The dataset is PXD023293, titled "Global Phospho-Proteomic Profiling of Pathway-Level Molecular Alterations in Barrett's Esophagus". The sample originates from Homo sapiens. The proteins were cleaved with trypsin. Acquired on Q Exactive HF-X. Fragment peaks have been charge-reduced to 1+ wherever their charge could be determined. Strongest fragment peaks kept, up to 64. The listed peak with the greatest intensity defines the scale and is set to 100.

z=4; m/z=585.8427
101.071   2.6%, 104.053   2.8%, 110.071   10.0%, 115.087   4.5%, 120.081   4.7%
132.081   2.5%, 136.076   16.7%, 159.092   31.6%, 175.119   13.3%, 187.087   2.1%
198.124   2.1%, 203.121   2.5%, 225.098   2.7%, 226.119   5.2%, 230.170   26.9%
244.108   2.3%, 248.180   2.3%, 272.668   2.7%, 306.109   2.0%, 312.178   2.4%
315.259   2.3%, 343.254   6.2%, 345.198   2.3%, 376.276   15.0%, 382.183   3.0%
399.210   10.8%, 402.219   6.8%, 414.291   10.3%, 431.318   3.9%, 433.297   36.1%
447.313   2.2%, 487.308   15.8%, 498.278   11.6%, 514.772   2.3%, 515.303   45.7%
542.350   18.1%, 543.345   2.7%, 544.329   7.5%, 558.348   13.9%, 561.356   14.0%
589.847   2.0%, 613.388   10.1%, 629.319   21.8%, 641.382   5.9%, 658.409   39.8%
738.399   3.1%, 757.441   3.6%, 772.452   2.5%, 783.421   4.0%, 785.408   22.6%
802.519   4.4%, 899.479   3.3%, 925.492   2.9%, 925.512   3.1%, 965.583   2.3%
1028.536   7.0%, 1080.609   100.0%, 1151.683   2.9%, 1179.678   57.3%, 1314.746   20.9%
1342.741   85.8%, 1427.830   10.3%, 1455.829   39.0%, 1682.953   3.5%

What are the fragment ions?
imm(Q) at 101.071; imm(Y) at 136.076; internal-PQ-CO at 198.124; internal-PQ at 226.119; intact tag at 230.170; y3-NH3²⁺ at 272.668; y1 at 376.276; y2 at 433.297; y3-H2O at 543.345; y3-NH3 at 544.329; y3 at 561.356; y4-NH3 at 641.382; y4 at 658.409; y5 at 772.452; b4 at 802.519; b5 at 965.583; b6 at 1080.609; a7 at 1151.683; b7 at 1179.678; a8 at 1314.746; b8 at 1342.741; a9 at 1427.830; b9 at 1455.829; b11 at 1682.953

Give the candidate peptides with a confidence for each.
(+229.16)-SAGK(+229.16)YDVYLINPQGK(+229.16), probability 0.99

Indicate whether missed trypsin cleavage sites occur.
1, after K4.